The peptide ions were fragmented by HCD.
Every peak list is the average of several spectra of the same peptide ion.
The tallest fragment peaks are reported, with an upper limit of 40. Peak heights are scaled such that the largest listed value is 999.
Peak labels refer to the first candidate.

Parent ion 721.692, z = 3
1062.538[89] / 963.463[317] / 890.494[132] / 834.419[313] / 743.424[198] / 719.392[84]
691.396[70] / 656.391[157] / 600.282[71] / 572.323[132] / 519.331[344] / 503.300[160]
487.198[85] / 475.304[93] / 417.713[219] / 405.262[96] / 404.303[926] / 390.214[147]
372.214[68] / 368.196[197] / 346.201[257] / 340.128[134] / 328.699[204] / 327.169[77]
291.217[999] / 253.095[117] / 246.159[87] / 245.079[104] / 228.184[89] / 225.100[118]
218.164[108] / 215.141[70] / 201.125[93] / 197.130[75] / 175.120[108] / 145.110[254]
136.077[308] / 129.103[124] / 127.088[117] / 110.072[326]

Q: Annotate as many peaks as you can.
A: {"291.217": "y1", "404.303": "y2", "519.331": "y3", "110.072": "imm H", "963.463": "b8-H3PO4", "834.419": "b7-H3PO4", "145.110": "intact tag", "328.699": "y4^2+", "743.424": "y5", "503.300": "b4", "656.391": "y4", "390.214": "b3", "340.128": "internal SHD", "572.323": "b5-H3PO4", "890.494": "y6", "225.100": "internal SH", "253.095": "internal HD", "218.164": "a1", "245.079": "internal DE", "475.304": "a4", "1062.538": "b9-H3PO4", "246.159": "b1", "487.198": "internal FSHD", "719.392": "b6-H3PO4", "372.214": "y5^2+"}

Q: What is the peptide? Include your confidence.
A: [+144.1021]-TSGLS[+79.9663]FDEVLFSHDIK[+144.1021] 99%